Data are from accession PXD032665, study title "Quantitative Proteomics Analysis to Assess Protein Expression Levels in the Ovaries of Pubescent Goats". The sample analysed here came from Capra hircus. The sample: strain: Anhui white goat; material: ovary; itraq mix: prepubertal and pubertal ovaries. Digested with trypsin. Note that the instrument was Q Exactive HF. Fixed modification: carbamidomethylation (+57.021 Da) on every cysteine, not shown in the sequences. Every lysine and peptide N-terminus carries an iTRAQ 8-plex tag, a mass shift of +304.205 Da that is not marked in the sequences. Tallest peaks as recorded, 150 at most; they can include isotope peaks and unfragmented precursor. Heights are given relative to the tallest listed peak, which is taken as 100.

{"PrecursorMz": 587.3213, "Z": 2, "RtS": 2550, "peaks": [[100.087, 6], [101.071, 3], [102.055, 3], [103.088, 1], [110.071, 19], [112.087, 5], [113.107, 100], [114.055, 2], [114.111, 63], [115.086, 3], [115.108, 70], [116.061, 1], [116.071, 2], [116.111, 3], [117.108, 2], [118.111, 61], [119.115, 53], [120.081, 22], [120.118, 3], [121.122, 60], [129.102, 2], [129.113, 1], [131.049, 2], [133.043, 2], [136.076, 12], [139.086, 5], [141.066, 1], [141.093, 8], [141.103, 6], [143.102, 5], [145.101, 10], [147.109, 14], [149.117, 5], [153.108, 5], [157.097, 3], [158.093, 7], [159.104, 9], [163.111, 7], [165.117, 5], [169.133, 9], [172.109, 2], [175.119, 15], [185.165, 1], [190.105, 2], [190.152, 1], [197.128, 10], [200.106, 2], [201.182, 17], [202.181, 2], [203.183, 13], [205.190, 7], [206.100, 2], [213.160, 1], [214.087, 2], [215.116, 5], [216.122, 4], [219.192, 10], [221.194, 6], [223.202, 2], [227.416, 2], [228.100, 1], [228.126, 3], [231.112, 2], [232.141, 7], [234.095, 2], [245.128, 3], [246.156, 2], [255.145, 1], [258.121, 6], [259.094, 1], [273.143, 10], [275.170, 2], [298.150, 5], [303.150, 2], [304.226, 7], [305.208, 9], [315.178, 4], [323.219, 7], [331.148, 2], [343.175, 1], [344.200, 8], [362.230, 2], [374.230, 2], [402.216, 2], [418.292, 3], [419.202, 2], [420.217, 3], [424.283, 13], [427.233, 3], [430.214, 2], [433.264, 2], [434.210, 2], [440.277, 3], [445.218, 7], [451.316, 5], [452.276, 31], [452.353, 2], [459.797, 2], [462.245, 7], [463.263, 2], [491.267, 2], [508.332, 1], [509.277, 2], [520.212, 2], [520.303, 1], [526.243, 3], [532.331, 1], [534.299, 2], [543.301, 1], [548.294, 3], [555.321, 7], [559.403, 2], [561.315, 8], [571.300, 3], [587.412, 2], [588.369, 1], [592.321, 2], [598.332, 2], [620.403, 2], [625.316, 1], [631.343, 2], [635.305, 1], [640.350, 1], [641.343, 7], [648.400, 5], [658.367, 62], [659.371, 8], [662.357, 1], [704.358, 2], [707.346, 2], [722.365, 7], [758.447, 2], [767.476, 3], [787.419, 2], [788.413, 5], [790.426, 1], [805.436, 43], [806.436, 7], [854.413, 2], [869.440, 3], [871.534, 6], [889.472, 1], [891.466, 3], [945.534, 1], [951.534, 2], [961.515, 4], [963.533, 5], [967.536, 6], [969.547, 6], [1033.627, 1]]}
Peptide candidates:
* FPVFM[+15.9949]GR: highly likely, 90%
PTMs: oxidation on M5
Calculated monoisotopic mass: 1172.6319 Da
Mass error: -3.3 ppm
Intensity explained: 54%
Protein: Serpin family G member 1 (SERPING1, A0A452F9H1)
Residues: 462-468
Taxon: Capra hircus
Order taken from the database: F4-M5
Fragment matches: 175.119 (y1) | 232.141 (y2) | 526.243 (y4) | 625.316 (y5) | 722.365 (y6) | 452.276 (b1) | 648.400 (b3) | 158.093 (y1-NH3) | 215.116 (y2-NH3) | 315.178 (y3-CH4SO) | 462.245 (y4-CH4SO) | 561.315 (y5-CH4SO) | 658.367 (y6-CH4SO) | 424.283 (a1) | 620.403 (a3) | 555.321 (prec-CH4SO++) | 112.087 (imm R-NH3) | 129.113 (imm R) | 113.107 (reporter ion) | 114.111 (reporter ion) | 115.108 (reporter ion) | 116.111 (reporter ion) | 117.108 (reporter ion) | 118.111 (reporter ion) | 119.115 (reporter ion) | 120.118 (reporter ion) | 121.122 (reporter ion) | 659.371 (y6-CH4SO isotope)